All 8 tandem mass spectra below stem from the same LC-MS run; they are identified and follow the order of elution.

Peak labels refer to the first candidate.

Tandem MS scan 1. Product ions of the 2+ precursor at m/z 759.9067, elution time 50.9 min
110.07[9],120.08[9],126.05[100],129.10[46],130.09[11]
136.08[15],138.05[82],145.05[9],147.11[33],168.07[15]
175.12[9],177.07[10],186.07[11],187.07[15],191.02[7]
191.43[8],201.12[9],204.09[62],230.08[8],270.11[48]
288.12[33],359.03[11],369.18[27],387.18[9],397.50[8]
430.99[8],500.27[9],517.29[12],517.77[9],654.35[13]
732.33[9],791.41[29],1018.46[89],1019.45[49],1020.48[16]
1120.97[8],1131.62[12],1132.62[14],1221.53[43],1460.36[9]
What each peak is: 147.11 is y1 +K, 517.29 is y5, 654.35 is y6 +H, 791.41 is y7 +H, 1131.62 is y10 +LNI, 187.07 is b2 +DA, 288.12 is b3 +T, 387.18 is b4 +V, 500.27 is b5 +L, 129.10 is y1-H2O, 130.09 is y1-NH3, 270.11 is b3-H2O, 369.18 is b4-H2O, 110.07 is Imm-H, 1132.62 is y10 isotope
Match: DATVLNIHHGIAEK via the M+1 peak (firm, 99%)

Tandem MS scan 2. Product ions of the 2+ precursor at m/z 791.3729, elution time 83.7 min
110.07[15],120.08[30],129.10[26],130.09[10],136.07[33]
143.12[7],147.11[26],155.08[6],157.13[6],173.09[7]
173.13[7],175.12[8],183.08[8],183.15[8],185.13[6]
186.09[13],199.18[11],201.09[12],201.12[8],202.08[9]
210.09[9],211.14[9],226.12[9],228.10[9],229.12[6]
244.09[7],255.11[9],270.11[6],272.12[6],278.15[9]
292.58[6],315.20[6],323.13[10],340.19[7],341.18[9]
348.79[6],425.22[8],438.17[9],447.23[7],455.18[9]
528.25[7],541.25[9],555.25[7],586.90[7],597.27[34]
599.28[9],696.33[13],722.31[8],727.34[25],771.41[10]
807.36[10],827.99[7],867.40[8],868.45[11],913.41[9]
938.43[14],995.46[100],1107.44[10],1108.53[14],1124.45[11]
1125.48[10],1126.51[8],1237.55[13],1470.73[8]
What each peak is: 147.11 is y1 +K, 278.15 is y2 +M, 425.22 is y3 +F, 597.27 is y5 +GD, 696.33 is y6 +V, 938.43 is y9 +GGQ, 995.46 is y10 +G, 1108.53 is y11 +L, 201.09 is b2 +EA, 272.12 is b3 +A, 129.10 is y1-H2O, 130.09 is y1-NH3, 807.36 is y7-NH3, 183.08 is b2-H2O, 455.18 is b5-H2O, 867.40 is b10-H2O, 173.09 is a2, 173.13 is internal SL-CO, 186.09 is internal AN, 201.12 is internal SL, 202.08 is internal NS, 120.08 is Imm-F
Match: EAANSLGGGQVGDFMK via the M+1 peak (firm, 99%)

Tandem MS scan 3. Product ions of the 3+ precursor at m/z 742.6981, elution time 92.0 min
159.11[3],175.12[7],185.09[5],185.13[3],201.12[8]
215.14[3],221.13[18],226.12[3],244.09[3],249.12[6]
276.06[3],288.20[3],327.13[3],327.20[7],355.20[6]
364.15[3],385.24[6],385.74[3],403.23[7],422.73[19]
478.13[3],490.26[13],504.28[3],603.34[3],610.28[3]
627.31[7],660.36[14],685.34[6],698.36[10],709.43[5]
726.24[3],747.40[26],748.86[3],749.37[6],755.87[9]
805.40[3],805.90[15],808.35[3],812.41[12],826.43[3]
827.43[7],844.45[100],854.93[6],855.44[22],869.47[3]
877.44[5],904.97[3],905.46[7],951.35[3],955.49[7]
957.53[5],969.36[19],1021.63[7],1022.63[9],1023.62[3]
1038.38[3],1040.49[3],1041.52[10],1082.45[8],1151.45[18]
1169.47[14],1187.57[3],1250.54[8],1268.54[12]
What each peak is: 403.23 is y4, 490.26 is y5 +S, 603.34 is y6 +I, 660.36 is y7 +G, 747.40 is y8 +S, 844.45 is y9 +P, 422.73 is y9++, 957.53 is y10 +I, 249.12 is b2 +TF, 364.15 is b3 +D, 726.24 is b6 +C[Carbamidomethyl]SD, 969.36 is b8 +KD, 1082.45 is b9 +L, 1169.47 is b10 +S, 1268.54 is b11 +V, 201.12 is y2-NH3, 826.43 is y9-H2O, 827.43 is y9-NH3, 951.35 is b8-H2O, 1151.45 is b10-H2O, 1250.54 is b11-H2O, 221.13 is a2, 185.09 is internal PS, 276.06 is internal DC[Carbamidomethyl], 355.20 is internal IPSG
Match: TFDC[Carbamidomethyl]SDKDLSVIPSGISNAAK via the M+1 peak (firm, 99%)

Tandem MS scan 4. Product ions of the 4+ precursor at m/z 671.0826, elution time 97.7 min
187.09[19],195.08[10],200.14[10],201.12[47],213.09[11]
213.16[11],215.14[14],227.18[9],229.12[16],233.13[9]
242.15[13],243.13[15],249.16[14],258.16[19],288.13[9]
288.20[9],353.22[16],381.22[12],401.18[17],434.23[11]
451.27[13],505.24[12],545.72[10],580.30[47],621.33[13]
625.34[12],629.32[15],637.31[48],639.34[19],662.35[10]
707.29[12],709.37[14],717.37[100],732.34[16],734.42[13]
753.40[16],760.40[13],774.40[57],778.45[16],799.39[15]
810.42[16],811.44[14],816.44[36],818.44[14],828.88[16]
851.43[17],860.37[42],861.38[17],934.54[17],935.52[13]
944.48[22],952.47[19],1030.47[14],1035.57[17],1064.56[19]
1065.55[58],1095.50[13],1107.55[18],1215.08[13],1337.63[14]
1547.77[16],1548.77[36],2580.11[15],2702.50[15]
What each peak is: 288.20 is y2 +LR, 451.27 is y3 +Y, 580.30 is y4 +E, 717.37 is y5 +H, 816.44 is y6 +V, 944.48 is y7 +Q, 1107.55 is y8 +Y, 1337.63 is y10 +ET, 1547.77 is y12 +PI, 774.40 is y12++, 401.18 is b3 +VWD, 258.16 is a2, 1548.77 is y12 isotope
Match: VWDLQM[Oxidation]DTKPIETYQVHEYLR via the M+1 peak (firm, 98%)

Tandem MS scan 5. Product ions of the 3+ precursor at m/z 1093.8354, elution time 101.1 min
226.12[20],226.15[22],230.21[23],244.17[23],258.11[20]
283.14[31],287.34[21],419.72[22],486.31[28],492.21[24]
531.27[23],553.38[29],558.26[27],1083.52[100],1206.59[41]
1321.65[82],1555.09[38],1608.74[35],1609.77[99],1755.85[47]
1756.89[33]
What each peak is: 244.17 is y2 +PK, 486.31 is y4 +NK, 1206.59 is y10, 1321.65 is y11 +D, 1608.74 is y13 +TW, 1755.85 is y14 +F, 1083.52 is y18++, 492.21 is b4, 226.15 is y2-H2O, 283.14 is internal PGQ
Match: FSQEYESIEPGQQFTWDNSNYEINKPK via the M+1 peak (good, 90%)

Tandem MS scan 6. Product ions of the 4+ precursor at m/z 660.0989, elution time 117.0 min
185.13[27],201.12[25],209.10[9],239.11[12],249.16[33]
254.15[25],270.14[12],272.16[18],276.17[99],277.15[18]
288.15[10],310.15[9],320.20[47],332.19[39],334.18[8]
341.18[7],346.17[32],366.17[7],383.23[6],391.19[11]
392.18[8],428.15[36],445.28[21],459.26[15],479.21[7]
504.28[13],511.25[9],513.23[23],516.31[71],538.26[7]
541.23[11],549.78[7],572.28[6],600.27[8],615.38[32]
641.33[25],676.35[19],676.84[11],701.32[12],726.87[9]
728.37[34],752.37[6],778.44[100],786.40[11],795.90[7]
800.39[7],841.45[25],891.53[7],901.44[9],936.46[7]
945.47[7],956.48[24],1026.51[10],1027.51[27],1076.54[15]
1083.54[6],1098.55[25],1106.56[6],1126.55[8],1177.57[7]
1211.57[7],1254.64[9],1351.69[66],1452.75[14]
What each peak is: 276.17 is y2 +TR, 391.19 is y3 +D, 504.28 is y4 +I, 641.33 is y5 +H, 728.37 is y6 +S, 841.45 is y7 +L, 956.48 is y8 +D, 1027.51 is y9 +A, 1098.55 is y10 +A, 549.78 is y10++, 1254.64 is y12 +GV, 1351.69 is y13 +P, 676.35 is y13++, 1452.75 is y14 +T, 726.87 is y14++, 1026.51 is y19++, 1126.55 is y21++ +SL, 185.13 is b2 +IA, 272.16 is b3 +S, 786.40 is y15-H2O++, 936.46 is y18-NH3++, 254.15 is b3-H2O, 201.12 is internal SL, 209.10 is internal AH, 239.11 is internal HT, 249.16 is internal LY-CO, 270.14 is internal SLS-H2O, 277.15 is internal LY, 288.15 is internal SLS, 310.15 is internal AHT, 366.17 is internal HID, 392.18 is internal LYD, 479.21 is internal SLYD, 511.25 is internal PGVAAD
Match: IASLSLYDIAHTPGVAADLSHIDTR via the M+1 peak (firm, 99%)

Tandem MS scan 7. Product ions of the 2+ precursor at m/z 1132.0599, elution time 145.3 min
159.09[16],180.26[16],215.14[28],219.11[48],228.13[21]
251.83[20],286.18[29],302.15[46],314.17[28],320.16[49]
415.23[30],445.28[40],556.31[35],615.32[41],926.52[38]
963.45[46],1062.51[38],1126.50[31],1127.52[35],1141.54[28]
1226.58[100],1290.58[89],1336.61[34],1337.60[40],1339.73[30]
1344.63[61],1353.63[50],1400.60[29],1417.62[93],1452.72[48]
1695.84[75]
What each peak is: 445.28 is y4, 963.45 is y8, 1126.50 is y9 +Y, 1417.62 is y11 +QY, 219.11 is b2 +FA, 320.16 is b3 +T, 556.31 is y5-NH3, 1353.63 is y11-CH4SO, 1400.60 is y11-NH3, 302.15 is b3-H2O, 415.23 is b4-H2O, 615.32 is b6-H2O, 286.18 is internal ATL, 314.17 is internal LAE
Match: FATLAELVQYYM[Oxidation]ENQGQLK via the M+1 peak (good, 90%)

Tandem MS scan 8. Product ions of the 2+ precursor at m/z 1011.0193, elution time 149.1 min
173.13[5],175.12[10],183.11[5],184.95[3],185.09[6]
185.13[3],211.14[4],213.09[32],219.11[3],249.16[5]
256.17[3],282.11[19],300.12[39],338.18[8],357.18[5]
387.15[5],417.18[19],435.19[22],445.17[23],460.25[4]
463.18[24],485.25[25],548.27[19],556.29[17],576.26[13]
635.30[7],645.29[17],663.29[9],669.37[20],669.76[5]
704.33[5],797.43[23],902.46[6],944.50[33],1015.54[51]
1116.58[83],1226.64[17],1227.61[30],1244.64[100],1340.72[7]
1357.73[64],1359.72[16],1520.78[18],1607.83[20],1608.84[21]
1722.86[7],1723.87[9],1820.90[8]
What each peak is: 175.12 is y1 +R, 338.18 is y2 +Y, 485.25 is y3 +F, 556.29 is y4 +A, 669.37 is y5 +L, 797.43 is y6 +Q, 944.50 is y7 +F, 1015.54 is y8 +A, 1116.58 is y9 +T, 1244.64 is y10 +Q, 1357.73 is y11 +I, 1520.78 is y12 +Y, 1607.83 is y13 +S, 1722.86 is y14 +D, 663.29 is b6, 1226.64 is y10-H2O, 1227.61 is y10-NH3, 1340.72 is y11-NH3, 183.11 is b2-H2O, 645.29 is b6-H2O, 173.13 is a2, 185.09 is internal SP, 185.13 is internal LA, 213.09 is internal PD, 219.11 is internal AF, 282.11 is internal SPD-H2O, 300.12 is internal SPD, 387.15 is internal SPDS, 460.25 is internal AFQL, 463.18 is internal PDSY, 576.26 is internal PDSYI, 704.33 is internal PDSYIQ, 1608.84 is y13 isotope, 1723.87 is y14 isotope
Match: LSPDSYIQTAFQLAFYR via the M+1 peak (firm, 99%)

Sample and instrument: The biological material was derived from Mytilus edulis. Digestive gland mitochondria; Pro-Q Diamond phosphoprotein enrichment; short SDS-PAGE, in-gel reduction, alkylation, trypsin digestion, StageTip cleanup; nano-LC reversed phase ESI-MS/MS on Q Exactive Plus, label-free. Experimental condition: material: digestive gland mitochondria; extract: phosphoprotein enrichment; treatment: normoxic control. Proteins were proteolysed with trypsin.